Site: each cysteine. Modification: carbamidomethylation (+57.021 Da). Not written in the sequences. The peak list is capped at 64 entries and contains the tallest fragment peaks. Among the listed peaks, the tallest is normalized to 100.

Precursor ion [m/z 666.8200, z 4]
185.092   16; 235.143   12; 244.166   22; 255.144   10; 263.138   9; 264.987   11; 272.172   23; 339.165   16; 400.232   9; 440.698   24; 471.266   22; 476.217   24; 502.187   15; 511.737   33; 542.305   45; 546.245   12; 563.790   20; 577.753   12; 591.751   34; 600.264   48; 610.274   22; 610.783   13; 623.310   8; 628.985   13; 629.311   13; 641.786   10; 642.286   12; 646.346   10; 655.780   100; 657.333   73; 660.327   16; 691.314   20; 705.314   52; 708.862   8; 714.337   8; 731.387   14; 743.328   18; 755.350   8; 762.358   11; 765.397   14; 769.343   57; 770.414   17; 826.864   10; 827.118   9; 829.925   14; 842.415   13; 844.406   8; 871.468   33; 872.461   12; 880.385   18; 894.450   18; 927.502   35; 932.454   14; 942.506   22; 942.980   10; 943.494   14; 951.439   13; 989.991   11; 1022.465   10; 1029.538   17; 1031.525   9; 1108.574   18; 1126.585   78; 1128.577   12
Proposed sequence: RDDDGALHAACQVQPSATLDAAQPR as its M+1 isotope (confidence 90%)
Modified residues: only the fixed ones
Calculated mass: 2662.2518 Da
Backbone bonds with an ion: 18 of 24
Neutral mass: 2663.251 Da (M+1 peak)
Fragment assignments:
  272.172 y2
  400.232 y3
  471.266 y4
  542.305 y5
  657.333 y6
  770.414 y7
  871.468 y8
  942.506 y9
  1029.538 y10
  1126.585 y11
  563.790 y11^2
  502.187 b4
  743.328 b7
  880.385 b8
  440.698 b8^2
  476.217 b9^2
  1022.465 b10
  511.737 b10^2
  591.751 b11^2
  655.780 b12^2
  705.314 b13^2
  769.343 b14^2
  755.350 b22^3
  255.144 y2-NH3
  1108.574 y11-H2O
  185.092 int(PS)

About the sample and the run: The specimen is from Homo sapiens. Conditions of this sample: material: saphenous vein tissue; clinical group: varicose vein; extract: 4 M guanidine hydrochloride extract. The proteins underwent trypsin digestion. MS/MS fragmentation: HCD.